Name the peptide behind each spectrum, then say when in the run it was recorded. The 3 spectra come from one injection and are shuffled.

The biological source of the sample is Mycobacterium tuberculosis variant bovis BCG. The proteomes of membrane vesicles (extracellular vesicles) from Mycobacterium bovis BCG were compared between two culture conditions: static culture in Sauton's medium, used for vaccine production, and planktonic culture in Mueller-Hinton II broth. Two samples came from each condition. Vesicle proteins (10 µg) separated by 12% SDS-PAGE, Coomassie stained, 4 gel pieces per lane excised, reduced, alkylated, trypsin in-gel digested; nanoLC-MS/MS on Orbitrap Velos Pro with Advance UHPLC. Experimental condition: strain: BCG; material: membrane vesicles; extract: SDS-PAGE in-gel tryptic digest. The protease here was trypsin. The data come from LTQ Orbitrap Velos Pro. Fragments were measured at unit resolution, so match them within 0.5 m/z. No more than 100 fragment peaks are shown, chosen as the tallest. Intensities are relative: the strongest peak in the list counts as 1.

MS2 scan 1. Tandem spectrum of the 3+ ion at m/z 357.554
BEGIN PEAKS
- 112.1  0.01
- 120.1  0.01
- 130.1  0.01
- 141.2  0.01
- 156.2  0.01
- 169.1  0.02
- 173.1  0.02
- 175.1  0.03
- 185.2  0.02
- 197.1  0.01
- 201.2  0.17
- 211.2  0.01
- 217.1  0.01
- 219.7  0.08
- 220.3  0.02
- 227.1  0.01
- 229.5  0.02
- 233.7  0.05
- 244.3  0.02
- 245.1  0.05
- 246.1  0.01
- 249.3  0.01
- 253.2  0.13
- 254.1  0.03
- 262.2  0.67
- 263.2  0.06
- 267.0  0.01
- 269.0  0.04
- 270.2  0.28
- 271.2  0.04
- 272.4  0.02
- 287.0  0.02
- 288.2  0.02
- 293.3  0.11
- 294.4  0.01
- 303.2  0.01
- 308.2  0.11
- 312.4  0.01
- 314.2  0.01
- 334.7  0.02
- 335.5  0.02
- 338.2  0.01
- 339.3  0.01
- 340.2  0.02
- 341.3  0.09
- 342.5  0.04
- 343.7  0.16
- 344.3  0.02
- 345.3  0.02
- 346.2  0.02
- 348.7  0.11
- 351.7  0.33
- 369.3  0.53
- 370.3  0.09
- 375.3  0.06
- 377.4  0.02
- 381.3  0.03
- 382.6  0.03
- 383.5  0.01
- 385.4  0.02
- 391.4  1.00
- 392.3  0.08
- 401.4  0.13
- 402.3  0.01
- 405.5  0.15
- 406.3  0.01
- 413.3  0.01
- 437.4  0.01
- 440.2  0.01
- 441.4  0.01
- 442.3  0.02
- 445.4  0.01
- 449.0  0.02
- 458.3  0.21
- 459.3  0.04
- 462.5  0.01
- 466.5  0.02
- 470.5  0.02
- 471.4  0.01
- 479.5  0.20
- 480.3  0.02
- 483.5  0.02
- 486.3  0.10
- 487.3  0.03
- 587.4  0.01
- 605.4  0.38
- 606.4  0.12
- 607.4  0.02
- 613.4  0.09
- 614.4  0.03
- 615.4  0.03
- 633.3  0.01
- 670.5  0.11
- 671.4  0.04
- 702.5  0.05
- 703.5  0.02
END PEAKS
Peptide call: LRVPFT[-18.0106]LSR 0.90
Identified fragments: 175.1: y1 | 233.7: b4^2 | 244.3: y2-H2O | 245.1: y2-NH3 | 253.2: b2-NH3 | 262.2: y2 | 270.2: b2 | 341.3: a3 | 348.7: b6^2 | 369.3: b3 | 370.3: b3+i | 375.3: y3 | 401.4: y7^2 | 405.5: b7^2 | 458.3: y4 | 459.3: y4+i | 479.5: y8^2 | 605.4: y5 | 606.4: y5+i | 613.4: b5 | 614.4: b5+i | 702.5: y6 | 703.5: y6+i
Retention time: 30.3 min

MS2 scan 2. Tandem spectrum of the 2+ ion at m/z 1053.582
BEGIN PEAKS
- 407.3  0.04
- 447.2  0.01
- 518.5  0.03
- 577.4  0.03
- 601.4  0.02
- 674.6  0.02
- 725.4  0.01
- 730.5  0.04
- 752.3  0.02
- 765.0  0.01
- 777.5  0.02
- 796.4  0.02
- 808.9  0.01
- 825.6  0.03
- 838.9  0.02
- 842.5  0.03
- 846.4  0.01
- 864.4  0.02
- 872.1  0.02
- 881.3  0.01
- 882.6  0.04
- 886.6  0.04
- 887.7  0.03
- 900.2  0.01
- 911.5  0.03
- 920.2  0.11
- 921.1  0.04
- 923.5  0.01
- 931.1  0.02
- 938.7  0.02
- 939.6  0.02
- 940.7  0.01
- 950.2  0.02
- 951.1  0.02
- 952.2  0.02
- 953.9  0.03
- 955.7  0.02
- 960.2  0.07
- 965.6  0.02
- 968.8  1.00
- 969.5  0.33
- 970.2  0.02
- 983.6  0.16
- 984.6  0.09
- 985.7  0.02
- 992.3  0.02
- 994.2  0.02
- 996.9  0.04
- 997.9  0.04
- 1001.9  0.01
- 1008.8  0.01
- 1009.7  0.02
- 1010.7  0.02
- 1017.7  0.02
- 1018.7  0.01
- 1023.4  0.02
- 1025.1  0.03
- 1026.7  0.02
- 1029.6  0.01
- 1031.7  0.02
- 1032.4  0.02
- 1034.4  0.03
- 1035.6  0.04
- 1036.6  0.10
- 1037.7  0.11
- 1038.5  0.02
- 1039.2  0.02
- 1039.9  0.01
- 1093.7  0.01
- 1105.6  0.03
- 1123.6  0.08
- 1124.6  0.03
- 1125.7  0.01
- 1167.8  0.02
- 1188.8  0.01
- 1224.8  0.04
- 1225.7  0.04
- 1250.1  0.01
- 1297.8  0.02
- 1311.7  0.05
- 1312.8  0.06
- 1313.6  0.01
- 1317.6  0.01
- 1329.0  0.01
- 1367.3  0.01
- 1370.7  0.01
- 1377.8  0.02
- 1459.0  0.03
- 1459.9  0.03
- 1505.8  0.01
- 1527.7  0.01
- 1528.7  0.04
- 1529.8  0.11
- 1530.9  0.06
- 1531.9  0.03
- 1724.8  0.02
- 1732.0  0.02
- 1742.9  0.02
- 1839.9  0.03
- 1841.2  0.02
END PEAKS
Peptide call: LGPPPDAFSGIAPGVEIISIR 0.99
Identified fragments: 577.4: b6 | 601.4: y5 | 730.5: y6 | 882.6: b9 | 886.6: y8 | 920.2: y18^2 | 939.6: b10 | 940.7: b10+i | 965.6: y9-H2O | 968.8: y19^2 | 983.6: y9 | 984.6: y9+i | 1035.6: b11-NH3 | 1036.6: y10-H2O | 1037.7: y10-NH3 | 1038.5: y10-NH3+i | 1105.6: b12-H2O | 1123.6: b12 | 1124.6: b12+i | 1224.8: y12 | 1311.7: y13 | 1459.0: y14 | 1459.9: y14+i | 1529.8: y15 | 1530.9: y15+i
Retention time: 38.9 min

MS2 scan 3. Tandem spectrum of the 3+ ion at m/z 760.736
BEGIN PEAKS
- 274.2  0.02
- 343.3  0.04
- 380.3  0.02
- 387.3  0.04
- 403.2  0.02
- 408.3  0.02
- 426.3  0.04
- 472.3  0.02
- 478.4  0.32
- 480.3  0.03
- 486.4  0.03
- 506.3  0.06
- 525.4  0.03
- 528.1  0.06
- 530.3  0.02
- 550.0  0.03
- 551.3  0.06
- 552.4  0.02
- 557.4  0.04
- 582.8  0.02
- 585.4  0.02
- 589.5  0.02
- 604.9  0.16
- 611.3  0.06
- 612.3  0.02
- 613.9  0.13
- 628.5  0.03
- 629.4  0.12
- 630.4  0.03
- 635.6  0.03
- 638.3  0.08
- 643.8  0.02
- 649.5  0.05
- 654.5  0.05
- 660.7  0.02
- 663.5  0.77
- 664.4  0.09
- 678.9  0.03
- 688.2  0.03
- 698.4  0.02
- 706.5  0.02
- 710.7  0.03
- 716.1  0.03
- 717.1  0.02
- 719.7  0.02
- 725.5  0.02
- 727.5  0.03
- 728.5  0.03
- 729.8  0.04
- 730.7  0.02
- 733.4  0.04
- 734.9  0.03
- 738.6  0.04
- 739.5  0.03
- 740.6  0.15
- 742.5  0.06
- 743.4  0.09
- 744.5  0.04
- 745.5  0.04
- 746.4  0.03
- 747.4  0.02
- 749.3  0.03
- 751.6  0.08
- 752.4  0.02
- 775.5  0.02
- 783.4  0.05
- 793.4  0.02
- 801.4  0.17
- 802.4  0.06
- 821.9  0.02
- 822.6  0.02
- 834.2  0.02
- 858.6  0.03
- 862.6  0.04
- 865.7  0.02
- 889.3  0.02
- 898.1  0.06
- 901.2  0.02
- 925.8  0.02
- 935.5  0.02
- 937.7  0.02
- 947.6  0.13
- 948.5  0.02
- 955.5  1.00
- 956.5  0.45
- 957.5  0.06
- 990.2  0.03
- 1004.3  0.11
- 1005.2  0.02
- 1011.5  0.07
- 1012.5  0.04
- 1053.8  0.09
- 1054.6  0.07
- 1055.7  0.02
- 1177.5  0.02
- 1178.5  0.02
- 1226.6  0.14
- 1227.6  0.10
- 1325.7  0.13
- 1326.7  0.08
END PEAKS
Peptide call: PGPDLASYPLSQVPDDAAVLVR 0.99
Identified fragments: 274.2: y2 | 387.3: y3 | 478.4: y9^2 | 480.3: b5 | 486.4: y4 | 551.3: b6 | 552.4: b6+i | 557.4: y5 | 604.9: b12-H2O^2 | 613.9: b12^2 | 628.5: y6 | 638.3: b7 | 663.5: b13^2 | 740.6: y14^2 | 743.4: y7 | 744.5: y7+i | 783.4: b8-H2O | 801.4: b8 | 802.4: b8+i | 947.6: b19^2 | 955.5: y9 | 956.5: y9+i | 1004.3: b20^2 | 1011.5: b10 | 1012.5: b10+i | 1053.8: b21^2 | 1226.6: b12 | 1227.6: b12+i | 1325.7: b13 | 1326.7: b13+i
Retention time: 37.2 min